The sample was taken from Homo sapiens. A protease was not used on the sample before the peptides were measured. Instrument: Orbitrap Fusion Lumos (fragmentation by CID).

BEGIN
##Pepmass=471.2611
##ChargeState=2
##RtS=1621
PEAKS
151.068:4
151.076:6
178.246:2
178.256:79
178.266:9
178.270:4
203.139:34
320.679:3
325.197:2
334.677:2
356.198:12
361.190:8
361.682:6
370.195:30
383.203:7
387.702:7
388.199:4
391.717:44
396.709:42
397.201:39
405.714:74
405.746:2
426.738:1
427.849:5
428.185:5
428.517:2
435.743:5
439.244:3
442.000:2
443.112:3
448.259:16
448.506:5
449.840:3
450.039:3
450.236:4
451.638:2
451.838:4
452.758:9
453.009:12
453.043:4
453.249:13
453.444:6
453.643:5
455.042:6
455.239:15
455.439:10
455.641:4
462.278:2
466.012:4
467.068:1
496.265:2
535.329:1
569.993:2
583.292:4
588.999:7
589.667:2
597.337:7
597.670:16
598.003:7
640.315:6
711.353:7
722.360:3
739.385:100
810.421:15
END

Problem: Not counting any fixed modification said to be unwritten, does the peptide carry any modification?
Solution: The answer is no.

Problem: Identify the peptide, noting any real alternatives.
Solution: APRNGSGVAL
Confidence: firm, 99%

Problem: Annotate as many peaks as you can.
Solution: y2 = 203.139, y9²⁺ = 435.743, b3 = 325.197, b4 = 439.244, b5 = 496.265, b6 = 583.292, b7 = 640.315, b8 = 739.385, b8²⁺ = 370.195, b9 = 810.421, b9²⁺ = 405.714, y9-H2O²⁺ = 426.738, b8-NH3 = 722.360, b8-H2O²⁺ = 361.190, b8-NH3²⁺ = 361.682, b9-H2O²⁺ = 396.709, b9-NH3²⁺ = 397.201

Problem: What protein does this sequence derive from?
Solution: Endonuclease/exonuclease/phosphatase family domain-containing protein 1 (EEPD1, Q7L9B9), residues 549 to 558.